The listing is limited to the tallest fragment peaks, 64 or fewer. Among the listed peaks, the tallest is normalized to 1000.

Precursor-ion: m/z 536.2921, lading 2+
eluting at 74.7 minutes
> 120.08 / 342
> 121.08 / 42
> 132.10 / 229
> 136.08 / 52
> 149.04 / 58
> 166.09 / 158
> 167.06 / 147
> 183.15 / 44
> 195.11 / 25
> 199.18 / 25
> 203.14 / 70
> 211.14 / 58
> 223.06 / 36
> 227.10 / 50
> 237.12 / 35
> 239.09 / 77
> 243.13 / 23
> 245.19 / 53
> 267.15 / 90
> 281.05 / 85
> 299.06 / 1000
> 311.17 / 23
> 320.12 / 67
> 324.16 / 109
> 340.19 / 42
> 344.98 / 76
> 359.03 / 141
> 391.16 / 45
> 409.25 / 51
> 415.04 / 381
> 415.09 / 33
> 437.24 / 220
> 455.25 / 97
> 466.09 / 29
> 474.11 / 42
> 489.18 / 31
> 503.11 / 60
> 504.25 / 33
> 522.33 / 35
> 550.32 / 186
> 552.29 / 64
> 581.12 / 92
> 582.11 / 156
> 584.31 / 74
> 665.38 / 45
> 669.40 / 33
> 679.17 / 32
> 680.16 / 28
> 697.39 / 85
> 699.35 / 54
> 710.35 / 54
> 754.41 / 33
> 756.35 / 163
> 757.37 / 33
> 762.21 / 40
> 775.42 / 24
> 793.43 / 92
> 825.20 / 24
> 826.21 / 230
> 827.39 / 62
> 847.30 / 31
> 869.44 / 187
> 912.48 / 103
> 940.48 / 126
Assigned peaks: 132.10 = y1 | 437.24 = b4 | 869.44 = b8 | 550.32 = b5 | 940.48 = b9 | 324.16 = int. PPE | 912.48 = a9 | 697.39 = b6 | 584.31 = int. PPEIF | 203.14 = y2 | 320.12 = int. FGD | 211.14 = b2 | 409.25 = a4 | 391.16 = int. FGDA | 183.15 = a2 | 340.19 = int. PEI | 522.33 = a5 | 504.25 = y5-H2O | 754.41 = b7 | 669.40 = a6
Plausible peptides:
1. LPPEIFGDAL [0.99]
Molecular formula: C51H78N10O15 | Calculated monoisotopic mass: 1070.5648 Da | Mass error: +4.5 ppm | Share of listed intensity explained: 29% | Backbone bonds with an ion: 7 of 9 | Protein: Bromodomain adjacent to zinc finger domain protein 1A (BAZ1A, Q9NRL2) | Location: 420-429 | Organism: Homo sapiens | Precursor neutral mass: 1070.570 Da

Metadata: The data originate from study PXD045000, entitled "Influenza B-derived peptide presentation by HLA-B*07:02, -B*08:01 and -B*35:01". In terms of species, the sample is from Homo sapiens. Recorded for this sample: strain: C1R.B*35:01; material: B-lymphoblastoid cells; genotype: transfected with HLA-B*35:01; treatment: uninfected; extract: HLA class I peptides immunopurified with W6/32 antibody; fraction: pool 4. No protease digestion was performed before the peptides were measured. Acquisition instrument: Q Exactive.